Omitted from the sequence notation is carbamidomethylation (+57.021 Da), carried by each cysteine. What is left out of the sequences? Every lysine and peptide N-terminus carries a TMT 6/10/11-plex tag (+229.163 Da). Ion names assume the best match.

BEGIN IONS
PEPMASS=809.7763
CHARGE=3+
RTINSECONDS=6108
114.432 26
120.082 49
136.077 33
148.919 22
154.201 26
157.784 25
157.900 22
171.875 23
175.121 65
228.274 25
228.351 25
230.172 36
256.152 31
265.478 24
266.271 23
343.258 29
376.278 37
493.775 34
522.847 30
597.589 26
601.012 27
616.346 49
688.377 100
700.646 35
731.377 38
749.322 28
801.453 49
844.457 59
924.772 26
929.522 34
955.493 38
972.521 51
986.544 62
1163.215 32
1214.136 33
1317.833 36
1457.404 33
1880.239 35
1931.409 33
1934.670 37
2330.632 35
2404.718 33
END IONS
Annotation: 175.121 (y1) | 616.346 (y5) | 731.377 (y6) | 844.457 (y7) | 972.521 (y8) | 343.258 (b1) | 688.377 (b4) | 929.522 (b6) | 986.544 (b7) | 955.493 (y8-NH3) | 230.172 (tag ion)
Peptide call: LSEELQGLDQLQLDNDVLR
Certainty: near certain, 99%
Alternative assignments: n/a
Molecular formula: C101[13C]4H176N27[15N]O37; Theoretical neutral mass: 2426.2856 Da; Error: +8.8 ppm; Explained intensity: 37%; Cleavages seen: 9 of 18; Source protein: Upstream stimulatory factor 1 (Usf1, Q61069); Residues: 261-279; Stretches of unproven order: S2-E4, L5-Q6, L8-L11, N15-L18

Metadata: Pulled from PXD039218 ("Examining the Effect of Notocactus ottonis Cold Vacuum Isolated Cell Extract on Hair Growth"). Proteins were digested with trypsin. Data were collected with HCD fragmentation on Q Exactive.